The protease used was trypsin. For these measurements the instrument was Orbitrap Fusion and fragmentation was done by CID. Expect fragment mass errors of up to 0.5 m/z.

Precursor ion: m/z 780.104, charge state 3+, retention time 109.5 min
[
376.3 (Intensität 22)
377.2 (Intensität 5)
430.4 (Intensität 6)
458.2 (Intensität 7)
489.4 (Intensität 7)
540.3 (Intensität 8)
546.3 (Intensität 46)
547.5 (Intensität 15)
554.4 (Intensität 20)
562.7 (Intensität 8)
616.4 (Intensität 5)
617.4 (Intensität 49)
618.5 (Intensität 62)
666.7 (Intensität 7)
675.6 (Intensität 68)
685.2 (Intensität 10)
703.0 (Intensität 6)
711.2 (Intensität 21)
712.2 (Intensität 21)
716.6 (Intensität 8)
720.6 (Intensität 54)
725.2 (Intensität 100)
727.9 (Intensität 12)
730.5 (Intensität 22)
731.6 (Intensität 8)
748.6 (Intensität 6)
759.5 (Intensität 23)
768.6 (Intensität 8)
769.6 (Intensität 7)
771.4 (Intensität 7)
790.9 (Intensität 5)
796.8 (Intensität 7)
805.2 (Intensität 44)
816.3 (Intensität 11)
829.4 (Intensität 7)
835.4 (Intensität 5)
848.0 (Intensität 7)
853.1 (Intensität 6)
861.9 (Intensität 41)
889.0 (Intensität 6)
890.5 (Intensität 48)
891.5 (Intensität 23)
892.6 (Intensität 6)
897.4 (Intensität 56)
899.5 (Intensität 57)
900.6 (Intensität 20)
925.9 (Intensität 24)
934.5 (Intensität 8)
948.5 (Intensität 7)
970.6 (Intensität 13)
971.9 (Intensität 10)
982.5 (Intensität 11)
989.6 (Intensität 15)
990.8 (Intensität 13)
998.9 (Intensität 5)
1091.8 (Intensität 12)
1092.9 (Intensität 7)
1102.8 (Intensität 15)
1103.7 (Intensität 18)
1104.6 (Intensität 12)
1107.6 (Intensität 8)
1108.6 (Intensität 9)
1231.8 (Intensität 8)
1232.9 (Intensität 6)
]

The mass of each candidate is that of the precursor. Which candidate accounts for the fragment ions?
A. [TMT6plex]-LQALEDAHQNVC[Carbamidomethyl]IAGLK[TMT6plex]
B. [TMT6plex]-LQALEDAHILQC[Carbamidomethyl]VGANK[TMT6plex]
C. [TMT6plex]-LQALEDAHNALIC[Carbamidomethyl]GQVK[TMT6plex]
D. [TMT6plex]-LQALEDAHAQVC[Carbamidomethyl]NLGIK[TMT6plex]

A

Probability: 0.99
Matched peaks: 376.3 = y1; 377.2 = y1 13C; 489.4 = y2; 546.3 = y3; 547.5 = y3 13C; 554.4 = b8++; 616.4 = y9++; 617.4 = y4; 618.5 = b9++; 675.6 = b10++; 685.2 = y10++; 720.6 = y11++; 725.2 = b11++; 730.5 = y5; 731.6 = y5 13C; 805.2 = b12++; 861.9 = b13++; 890.5 = y6; 891.5 = y6 13C; 897.4 = b14++; 899.5 = b6; 900.6 = b6 13C; 934.5 = y15++; 970.6 = b7; 982.5 = b16++; 989.6 = y7; 1103.7 = y8; 1104.6 = y8 13C; 1107.6 = b8; 1231.8 = y9; 1232.9 = y9 13C